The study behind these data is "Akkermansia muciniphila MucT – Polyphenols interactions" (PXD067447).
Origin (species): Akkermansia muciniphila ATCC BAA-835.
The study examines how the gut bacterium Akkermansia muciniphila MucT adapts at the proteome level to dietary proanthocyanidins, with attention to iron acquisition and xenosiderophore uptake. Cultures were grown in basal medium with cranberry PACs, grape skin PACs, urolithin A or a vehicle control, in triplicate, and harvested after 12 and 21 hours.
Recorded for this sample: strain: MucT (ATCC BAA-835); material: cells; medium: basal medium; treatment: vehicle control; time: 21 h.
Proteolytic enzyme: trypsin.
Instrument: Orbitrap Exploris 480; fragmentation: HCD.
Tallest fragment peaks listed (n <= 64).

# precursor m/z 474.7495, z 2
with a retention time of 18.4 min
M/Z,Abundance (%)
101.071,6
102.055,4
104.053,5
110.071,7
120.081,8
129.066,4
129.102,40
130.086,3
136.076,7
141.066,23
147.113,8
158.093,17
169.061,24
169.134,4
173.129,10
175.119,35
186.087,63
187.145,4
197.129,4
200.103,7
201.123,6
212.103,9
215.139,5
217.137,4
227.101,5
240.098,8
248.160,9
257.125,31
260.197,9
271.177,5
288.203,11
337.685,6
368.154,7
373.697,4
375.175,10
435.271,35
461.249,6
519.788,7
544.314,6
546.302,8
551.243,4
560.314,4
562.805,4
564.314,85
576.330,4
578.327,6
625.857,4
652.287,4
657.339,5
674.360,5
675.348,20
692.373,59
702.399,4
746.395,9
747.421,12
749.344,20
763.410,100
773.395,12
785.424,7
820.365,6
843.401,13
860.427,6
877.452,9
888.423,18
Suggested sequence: ANAQEFIR (prob. 99%)
Modifications: none; Formula: C41H65N13O13; Error: +2.1 ppm; Intensity explained: 63%; Backbone bonds with an ion: 7 of 7; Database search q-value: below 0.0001; Protein: Mammalian cell entry related domain protein (Amuc_0161, B2ULW1); Protein's organism: Akkermansia muciniphila; Observed mass: 947.484 Da; Order taken from the database: none
Fragment assignments: y1 175.119, y2 288.203, y3 435.271, y4 564.314, y5 692.373, y6 763.410, y7 877.452, b2 186.087, b3 257.125, y2-NH3 271.177, y4-H2O 546.302, y5-H2O 674.360, y5-NH3 675.348, y5-H2O++ 337.685, y6-NH3++ 373.697, y7-NH3 860.427, b2-NH3 169.061, b3-NH3 240.098, b4-NH3 368.154, a2 158.093, AQ internal 200.103, Imm-Q 101.071, Imm-E 102.055, Imm-F 120.081